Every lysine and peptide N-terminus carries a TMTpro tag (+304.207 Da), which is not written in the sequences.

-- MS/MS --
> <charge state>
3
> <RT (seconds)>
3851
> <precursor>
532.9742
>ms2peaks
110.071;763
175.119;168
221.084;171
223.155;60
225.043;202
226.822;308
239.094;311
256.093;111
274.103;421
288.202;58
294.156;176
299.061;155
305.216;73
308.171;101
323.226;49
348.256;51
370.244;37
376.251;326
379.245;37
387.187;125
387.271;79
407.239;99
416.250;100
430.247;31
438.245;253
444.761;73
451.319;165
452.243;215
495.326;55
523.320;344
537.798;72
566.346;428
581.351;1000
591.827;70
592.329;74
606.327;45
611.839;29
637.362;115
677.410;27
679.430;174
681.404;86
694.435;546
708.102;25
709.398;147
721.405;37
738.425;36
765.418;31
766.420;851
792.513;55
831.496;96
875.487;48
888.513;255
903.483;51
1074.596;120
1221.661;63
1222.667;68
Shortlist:
1) AFWGHIGHVIR - 99%
Modified residues: only the fixed ones | Precursor error: -0.1 ppm | Explained intensity: 64% | Cleavages seen: 9 of 10 | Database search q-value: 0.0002 | Protein: Acyl-coenzyme A dehydrogenase (Bd2174, Q6ML47) | Position in protein: 547-557
Peak identities: 110.071 [immonium H], 175.119 [y(1)], 288.202 [y(2)], 294.156 [GHV internal], 305.216 [intact tag], 308.171 [GHI internal], 348.256 [a(1)], 370.244 [y(3)-NH3], 376.251 [b(1)], 387.271 [y(3)], 407.239 [IGHV internal], 416.250 [y(7)^2], 444.761 [y(8)^2], 452.243 [b(5)^2], 495.326 [a(2)], 523.320 [b(2)], 537.798 [y(9)^2], 581.351 [y(5)], 677.410 [y(6)-NH3], 681.404 [a(3)], 694.435 [y(6)], 709.398 [b(3)], 738.425 [a(4)], 766.420 [b(4)], 831.496 [y(7)], 875.487 [a(5)], 888.513 [y(8)], 903.483 [b(5)], 1074.596 [y(9)], 1221.661 [y(10)], 1222.667 [y(10)+i]

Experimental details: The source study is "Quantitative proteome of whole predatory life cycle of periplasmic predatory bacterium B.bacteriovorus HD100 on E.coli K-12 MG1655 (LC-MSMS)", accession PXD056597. Species: Bdellovibrio bacteriovorus HD100. The sample: strain: HD100 and K-12 MG1655; material: cell pellet; genotype: wild type; medium: Ca/HEPES buffer. Protein cleavage by trypsin. The instrument used was Orbitrap Fusion Lumos.